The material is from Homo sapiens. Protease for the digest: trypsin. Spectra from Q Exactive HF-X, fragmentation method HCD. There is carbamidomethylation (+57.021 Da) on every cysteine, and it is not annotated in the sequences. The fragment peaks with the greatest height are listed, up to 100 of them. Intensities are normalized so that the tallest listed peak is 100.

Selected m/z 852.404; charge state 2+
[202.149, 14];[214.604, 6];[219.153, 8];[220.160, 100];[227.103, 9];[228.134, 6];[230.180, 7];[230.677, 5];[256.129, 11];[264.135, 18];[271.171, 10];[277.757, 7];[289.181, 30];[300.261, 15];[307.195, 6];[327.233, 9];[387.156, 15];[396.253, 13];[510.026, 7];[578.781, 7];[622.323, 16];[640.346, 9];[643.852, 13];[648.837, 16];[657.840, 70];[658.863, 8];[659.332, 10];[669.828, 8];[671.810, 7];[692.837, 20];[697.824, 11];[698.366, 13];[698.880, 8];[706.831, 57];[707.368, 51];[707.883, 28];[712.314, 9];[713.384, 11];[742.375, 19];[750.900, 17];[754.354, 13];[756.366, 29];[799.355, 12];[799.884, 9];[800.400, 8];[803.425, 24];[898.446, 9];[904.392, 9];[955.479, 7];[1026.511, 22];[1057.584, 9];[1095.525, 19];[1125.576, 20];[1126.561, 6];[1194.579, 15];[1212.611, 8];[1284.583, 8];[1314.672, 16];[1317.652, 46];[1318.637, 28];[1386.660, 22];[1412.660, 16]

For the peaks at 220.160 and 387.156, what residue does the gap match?
With a residue mass of 166.998, serine (S) with phosphorylation matches the gap of 166.996.

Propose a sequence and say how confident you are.
#1 SK[+4.0251]S[+79.9663]PPK[+4.0251]SPEEEGAVSS	high, 95%

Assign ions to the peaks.
b2 = 220.160, b13-H3PO4++ = 657.840, b13++ = 706.831, b14-H3PO4++ = 707.368, y13 = 1317.652, b3-H3PO4 = 289.181, b14++ = 756.366, precursor-H3PO4++ = 803.425, b9 = 1026.511, y14-H3PO4 = 1386.660, b15-H3PO4++ = 750.900, b13 = 1412.660, b12-H3PO4++ = 622.323, b13-H3PO4 = 1314.672, b3 = 387.156, b2-H2O = 202.149, b13-H2O++ = 697.824, b6 = 713.384, y13++ = 659.332, y9 = 904.392, int. PPK[+4.0251] = 327.233, b15++ = 799.884, b10-H3PO4 = 1057.584, int. PE = 227.103, b11 = 1284.583, int. PK[+4.0251] = 230.180, int. GAV = 228.134

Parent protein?
Serine/arginine-rich splicing factor 2 (SRSF2, Q01130), residues 206 to 221.